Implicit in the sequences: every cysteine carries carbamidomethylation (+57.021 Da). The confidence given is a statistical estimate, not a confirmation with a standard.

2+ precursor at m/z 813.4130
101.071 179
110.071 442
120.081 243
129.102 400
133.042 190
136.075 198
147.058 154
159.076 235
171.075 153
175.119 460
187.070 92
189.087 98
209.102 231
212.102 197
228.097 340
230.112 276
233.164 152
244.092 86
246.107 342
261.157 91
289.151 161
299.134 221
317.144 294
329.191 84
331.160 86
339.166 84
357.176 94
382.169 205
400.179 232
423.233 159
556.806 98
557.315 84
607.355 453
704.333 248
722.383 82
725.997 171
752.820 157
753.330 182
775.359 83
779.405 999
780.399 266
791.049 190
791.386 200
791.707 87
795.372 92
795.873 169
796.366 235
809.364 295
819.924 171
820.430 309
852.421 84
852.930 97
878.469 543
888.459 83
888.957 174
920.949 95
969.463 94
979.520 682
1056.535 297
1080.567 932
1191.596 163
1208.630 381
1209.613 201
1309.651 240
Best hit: TSGATQTTVGDALFTR - 99%
Calculated monoisotopic mass: 1624.8057 Da | Mass error: +3.6 ppm | Cleavages seen: 12 of 15 | Neutral mass: 1624.811 Da | Stretches of unproven order: T1-S2, A12-L13, F14-T15
Interpreted peaks:
101.071 179 imm. Q
110.071 442 n/a
120.081 243 imm. F
129.102 400 n/a
133.042 190 n/a
136.075 198 n/a
147.058 154 n/a
159.076 235 int DA-CO
171.075 153 b(2)-H2O
175.119 460 y(1)
187.070 92 int DA
189.087 98 b(2)
209.102 231 n/a
212.102 197 int TQ-H2O
228.097 340 b(3)-H2O
230.112 276 int TQ
233.164 152 n/a
244.092 86 int GDA
246.107 342 b(3)
261.157 91 n/a
289.151 161 a(4)
299.134 221 b(4)-H2O
317.144 294 b(4)
329.191 84 n/a
331.160 86 int TQT
339.166 84 n/a
357.176 94 int GDAL
382.169 205 n/a
400.179 232 b(5)-H2O
423.233 159 y(3)
556.806 98 n/a
557.315 84 n/a
607.355 453 y(5)
704.333 248 n/a
722.383 82 y(6)
725.997 171 n/a
752.820 157 n/a
753.330 182 n/a
775.359 83 n/a
779.405 999 y(7)
780.399 266 n/a
791.049 190 n/a
791.386 200 n/a
791.707 87 n/a
795.372 92 n/a
795.873 169 n/a
796.366 235 n/a
809.364 295 n/a
819.924 171 n/a
820.430 309 n/a
852.421 84 n/a
852.930 97 n/a
878.469 543 y(8)
888.459 83 n/a
888.957 174 n/a
920.949 95 n/a
969.463 94 n/a
979.520 682 y(9)
1056.535 297 n/a
1080.567 932 y(10)
1191.596 163 y(11)-NH3
1208.630 381 y(11)
1209.613 201 n/a
1309.651 240 n/a

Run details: The sample was taken from Homo sapiens. Conditions of this sample: material: ejaculated spermatozoa. Protease for the digest: trypsin. The experiment used HCD for fragmentation.